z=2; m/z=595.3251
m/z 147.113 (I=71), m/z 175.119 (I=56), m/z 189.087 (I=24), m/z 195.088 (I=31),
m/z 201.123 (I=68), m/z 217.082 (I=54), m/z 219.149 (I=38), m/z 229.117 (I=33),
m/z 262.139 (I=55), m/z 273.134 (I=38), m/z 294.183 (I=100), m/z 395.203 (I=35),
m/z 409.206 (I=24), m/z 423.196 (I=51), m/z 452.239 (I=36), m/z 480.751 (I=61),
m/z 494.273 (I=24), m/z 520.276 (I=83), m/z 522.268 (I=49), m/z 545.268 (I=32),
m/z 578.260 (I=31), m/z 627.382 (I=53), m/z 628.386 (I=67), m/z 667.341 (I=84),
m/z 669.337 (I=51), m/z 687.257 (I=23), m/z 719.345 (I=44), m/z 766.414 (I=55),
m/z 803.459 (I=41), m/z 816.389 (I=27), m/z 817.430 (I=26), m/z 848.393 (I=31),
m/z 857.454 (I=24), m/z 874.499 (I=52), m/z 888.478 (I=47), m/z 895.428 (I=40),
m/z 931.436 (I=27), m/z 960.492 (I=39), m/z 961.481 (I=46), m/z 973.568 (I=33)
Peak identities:
mz,ion
175.119,y1+ +R
888.478,y7+
189.087,b2+ +ST
Proposed peptide: STLKDEVIER
P(correct): 0.90
Modifications: none; Formula: C50H88N14O19; Share of listed intensity explained: 7%; Cleavages seen: 3 of 9; From protein: Interleukin-18 receptor accessory protein (IL18RAP, F1MAT8); Measured neutral mass: 1188.636 Da; Residues whose order the peaks leave open: S1-T2, K4-E9

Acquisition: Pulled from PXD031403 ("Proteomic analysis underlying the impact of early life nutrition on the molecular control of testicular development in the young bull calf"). This one is from Bos taurus. Recorded for this sample: material: testes parenchyma. Digest: trypsin. Instrument: Q Exactive, HCD.